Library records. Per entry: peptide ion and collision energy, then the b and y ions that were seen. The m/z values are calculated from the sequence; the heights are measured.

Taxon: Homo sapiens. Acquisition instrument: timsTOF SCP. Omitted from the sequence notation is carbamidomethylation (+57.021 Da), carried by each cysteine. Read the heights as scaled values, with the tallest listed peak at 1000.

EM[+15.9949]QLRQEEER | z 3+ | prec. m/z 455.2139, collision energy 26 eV
423.707;652 (y6++),
433.204;612 (y3),
480.249;506 (y7++),
544.278;1000 (y8++),
562.247;506 (y4),
595.261;405 (b9++),
617.796;635 (y9++),
690.305;410 (y5)

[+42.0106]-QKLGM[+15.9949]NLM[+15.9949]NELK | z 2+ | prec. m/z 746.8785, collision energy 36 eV
299.171;1000 (b2),
412.255;424 (b3),
503.282;522 (y4),
1081.502;196 (y9),
1194.586;364 (y10)

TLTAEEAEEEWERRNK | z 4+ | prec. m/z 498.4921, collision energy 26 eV
316.187;459 (b3),
387.224;400 (b4),
444.744;1000 (y6++),
509.265;800 (y7++),
516.266;606 (b5),
573.786;824 (y8++),
638.307;965 (y9++),
645.309;659 (b6),
673.826;670 (y10++),
738.347;512 (y11++),
802.869;641 (y12++),
838.387;376 (y13++)

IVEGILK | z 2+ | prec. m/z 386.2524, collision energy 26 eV
260.197;561 (y2),
373.281;707 (y3),
399.224;682 (b4),
430.302;1000 (y4),
559.345;975 (y5),
625.392;57 (b6),
658.413;771 (y6)

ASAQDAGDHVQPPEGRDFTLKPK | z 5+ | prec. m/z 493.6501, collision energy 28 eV
244.166;1000 (y2),
358.172;519 (b4),
372.261;659 (y3),
473.199;526 (b5),
485.345;563 (y4),
531.309;874 (y9++),
595.830;881 (y10++),
644.356;948 (y11++),
692.883;548 (y12++),
733.461;444 (y6)

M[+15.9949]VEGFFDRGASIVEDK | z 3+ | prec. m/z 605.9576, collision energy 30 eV
247.111;269 (b2),
376.154;392 (b3),
391.182;456 (y3),
487.767;398 (y9++),
490.251;135 (y4),
545.280;608 (y10++),
618.815;1000 (y11++),
692.349;398 (y12++),
720.859;573 (y13++),
785.381;795 (y14++)